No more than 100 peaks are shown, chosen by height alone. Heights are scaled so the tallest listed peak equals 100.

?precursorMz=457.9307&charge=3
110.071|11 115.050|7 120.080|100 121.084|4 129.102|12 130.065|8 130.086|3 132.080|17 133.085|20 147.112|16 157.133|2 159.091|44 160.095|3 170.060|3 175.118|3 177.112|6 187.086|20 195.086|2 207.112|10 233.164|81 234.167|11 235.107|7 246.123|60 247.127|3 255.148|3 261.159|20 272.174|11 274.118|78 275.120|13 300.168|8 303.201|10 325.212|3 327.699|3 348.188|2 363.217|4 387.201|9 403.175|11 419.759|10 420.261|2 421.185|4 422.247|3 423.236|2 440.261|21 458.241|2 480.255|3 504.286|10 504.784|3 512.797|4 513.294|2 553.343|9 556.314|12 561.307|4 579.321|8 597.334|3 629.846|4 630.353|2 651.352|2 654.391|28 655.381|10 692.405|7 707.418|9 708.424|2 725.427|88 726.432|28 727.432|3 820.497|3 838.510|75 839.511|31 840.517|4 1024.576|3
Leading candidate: IFSWLATLHGVK - 99%
Chemical formula: C67H102N16O15; Monoisotopic mass: 1370.7711 Da; Mass error: -0.6 ppm; Intensity explained: 87%; Cleavages seen: 10 of 11; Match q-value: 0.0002; Order not fixed by the main ion series: G10-V11
Ions assigned: imm. H 110.071, imm. F 120.080, imm. F+i 121.084, y1-H2O 129.102, y1-NH3 130.086, y1 147.112, imm. W 159.091, imm. W+i 160.095, HG internal 195.086, FS-CO internal 207.112, a2 233.164, a2+i 234.167, FS internal 235.107, SW-CO internal 246.123, SW-CO internal+i 247.127, b2 261.159, WL-CO internal 272.174, SW internal 274.118, SW internal+i 275.120, WL internal 300.168, y3 303.201, y6^2 327.699, b3 348.188, y7^2 363.217, SWL internal 387.201, FSW-H2O internal 403.175, y8^2 419.759, y8^2+i 420.261, FSW internal 421.185, y4-H2O 422.247, y4-NH3 423.236, y4 440.261, y9-NH3^2 504.286, y9-NH3^2+i 504.784, y9^2 512.797, y5 553.343, y10^2 556.314, y11^2 629.846, y11^2+i 630.353, y6 654.391, y7-H2O 707.418, y7-H2O+i 708.424, y7 725.427, y7+i 726.432, y7+2i 727.432, y8-H2O 820.497, y8 838.510, y8+i 839.511, y8+2i 840.517

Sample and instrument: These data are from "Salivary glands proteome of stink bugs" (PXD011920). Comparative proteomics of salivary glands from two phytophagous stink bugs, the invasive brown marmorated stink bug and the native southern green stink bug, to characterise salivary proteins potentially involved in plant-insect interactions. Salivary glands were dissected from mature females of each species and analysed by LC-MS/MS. Conditions of this sample: material: salivary glands (mature females); extract: soluble protein, trypsin digest. The enzyme used for digestion was trypsin. MS instrument: Q Exactive Plus.